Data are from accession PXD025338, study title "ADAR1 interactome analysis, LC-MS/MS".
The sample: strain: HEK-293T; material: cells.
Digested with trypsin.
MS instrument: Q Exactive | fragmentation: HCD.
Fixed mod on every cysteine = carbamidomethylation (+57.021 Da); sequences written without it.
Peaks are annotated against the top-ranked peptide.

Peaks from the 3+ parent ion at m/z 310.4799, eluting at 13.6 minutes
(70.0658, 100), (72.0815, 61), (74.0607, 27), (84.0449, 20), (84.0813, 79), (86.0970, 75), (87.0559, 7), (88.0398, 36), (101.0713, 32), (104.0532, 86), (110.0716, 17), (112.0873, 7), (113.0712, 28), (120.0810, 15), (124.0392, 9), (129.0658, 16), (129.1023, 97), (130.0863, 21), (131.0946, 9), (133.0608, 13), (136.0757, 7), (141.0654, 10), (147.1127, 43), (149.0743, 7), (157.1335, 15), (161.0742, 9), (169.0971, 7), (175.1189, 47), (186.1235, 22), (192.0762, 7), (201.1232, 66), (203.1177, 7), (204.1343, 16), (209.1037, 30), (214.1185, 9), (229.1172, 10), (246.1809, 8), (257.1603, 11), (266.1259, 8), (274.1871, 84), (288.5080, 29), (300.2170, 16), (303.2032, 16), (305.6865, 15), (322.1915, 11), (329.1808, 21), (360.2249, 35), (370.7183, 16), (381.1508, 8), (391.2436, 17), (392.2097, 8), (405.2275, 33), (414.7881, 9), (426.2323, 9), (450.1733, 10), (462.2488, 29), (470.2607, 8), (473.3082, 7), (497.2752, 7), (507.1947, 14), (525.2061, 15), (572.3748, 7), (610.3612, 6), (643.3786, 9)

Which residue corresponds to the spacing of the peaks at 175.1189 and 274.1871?
With a residue mass of 99.0684, valine (V) matches the gap of 99.0682.

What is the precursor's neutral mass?
Take the m/z, subtract 1.00728, multiply what remains by 3, and you get 928.418 Da.

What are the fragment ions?
y1 at 175.1189, y2 at 274.1871, y3 at 405.2275, y3++ at 203.1177, y4 at 462.2488, b2 at 209.1037, b3 at 266.1259, b4 at 381.1508, b6 at 525.2061, y2-NH3 at 257.1603, b5-H2O at 450.1733, b6-H2O at 507.1947, V immonium at 72.0815, M immonium at 104.0532, H immonium at 110.0716, R-NH3 immonium at 112.0873

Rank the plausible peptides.
AHGN[Deamidated]SGMVR
Confidence: secure

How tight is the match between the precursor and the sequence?
The m/z should be 310.4801 in theory, so the error is -0.7 ppm.